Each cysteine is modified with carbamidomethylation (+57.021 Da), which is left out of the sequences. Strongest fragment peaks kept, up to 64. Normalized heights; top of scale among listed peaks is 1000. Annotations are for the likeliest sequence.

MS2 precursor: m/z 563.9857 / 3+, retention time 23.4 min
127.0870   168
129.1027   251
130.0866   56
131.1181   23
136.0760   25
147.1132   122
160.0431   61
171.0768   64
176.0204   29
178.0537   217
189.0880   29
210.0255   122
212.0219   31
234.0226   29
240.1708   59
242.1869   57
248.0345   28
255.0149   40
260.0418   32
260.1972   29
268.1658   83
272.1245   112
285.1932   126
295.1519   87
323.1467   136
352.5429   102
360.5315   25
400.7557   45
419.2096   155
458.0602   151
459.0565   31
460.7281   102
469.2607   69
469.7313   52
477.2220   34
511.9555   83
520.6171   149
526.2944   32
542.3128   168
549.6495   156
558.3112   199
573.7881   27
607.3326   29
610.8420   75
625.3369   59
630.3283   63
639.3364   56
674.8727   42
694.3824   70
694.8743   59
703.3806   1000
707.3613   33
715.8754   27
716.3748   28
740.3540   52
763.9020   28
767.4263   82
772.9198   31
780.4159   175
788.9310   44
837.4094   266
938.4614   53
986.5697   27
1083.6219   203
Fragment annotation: 129.1027 y_1-H2O, 130.0866 y_1-NH3, 147.1132 y_1, 242.1869 y_2-H2O, 260.1972 y_2, 268.1658 b_2-NH3, 285.1932 b_2, 323.1467 int GGAH, 400.7557 y_7++, 469.2607 y_14+++, 526.2944 y_15+++, 542.3128 y_10++, 558.3112 parent-NH3+++, 607.3326 b_6, 610.8420 y_11++, 674.8727 y_13++, 694.3824 y_14-H2O++, 694.8743 y_14-NH3++, 703.3806 y_14++, 707.3613 b_14-NH3++, 715.8754 b_14++, 716.3748 b_14++ 13C, 763.9020 b_15-NH3++, 780.4159 y_15-NH3++, 788.9310 y_15++, 986.5697 y_9, 1083.6219 y_10
Peptide: LK(carb)GGAHPGEGRVEVLK
Posterior probability: 0.85
PTMs: carbamylation on K2
Monoisotopic mass: 1688.9322 Da
Intensity explained: 53%
Backbone bonds with an ion: 9 of 15
Protein match: Lysyl oxidase homolog 3 (LOXL3, P58215)
Location: 309-324
Species: Homo sapiens
Stretches of unproven order: G4-A5, G8-E9, G10-V14

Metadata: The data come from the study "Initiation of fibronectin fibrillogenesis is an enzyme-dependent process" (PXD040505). Organism(s): Homo sapiens. Protein cleavage by trypsin. Fragmentation technique: HCD.